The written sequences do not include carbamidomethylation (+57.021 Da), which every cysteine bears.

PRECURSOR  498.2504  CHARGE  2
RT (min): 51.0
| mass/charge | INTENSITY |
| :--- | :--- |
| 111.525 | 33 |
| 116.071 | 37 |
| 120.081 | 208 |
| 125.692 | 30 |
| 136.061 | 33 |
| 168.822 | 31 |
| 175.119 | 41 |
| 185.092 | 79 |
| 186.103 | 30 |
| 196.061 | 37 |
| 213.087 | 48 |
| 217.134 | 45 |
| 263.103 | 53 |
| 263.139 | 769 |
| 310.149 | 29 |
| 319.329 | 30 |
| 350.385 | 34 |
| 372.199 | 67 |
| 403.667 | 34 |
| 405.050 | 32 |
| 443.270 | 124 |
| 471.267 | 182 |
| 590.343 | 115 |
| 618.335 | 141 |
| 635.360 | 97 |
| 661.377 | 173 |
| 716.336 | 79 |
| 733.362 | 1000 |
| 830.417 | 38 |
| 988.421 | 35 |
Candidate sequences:
- RTNVFDPF - confident
Modified residues: none; Calculated monoisotopic mass: 994.4872 Da; Mass error: -1.0 ppm; Intensity explained: 79%; Bond coverage: 5 of 7; Observed mass: 994.486 Da; Stretches of unproven order: R1-N3
Annotated peaks: y2 = 263.139; b3 = 372.199; b4 = 471.267; b5 = 618.335; b6 = 733.362; b7 = 830.417; b6-NH3 = 716.336; a4 = 443.270; a5 = 590.343; internal DP-CO = 185.092; internal DP = 213.087; internal FD = 263.103; immonium F = 120.081

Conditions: Conditions of this sample: organism: Brassica napus; material: rapeseed protein isolate; extract: alkaline extraction, acid precipitation, soluble at pH 7.2, ultrafiltration 3 kDa. The digesting enzyme was trypsin. Acquisition: HCD on Orbitrap Exploris 480.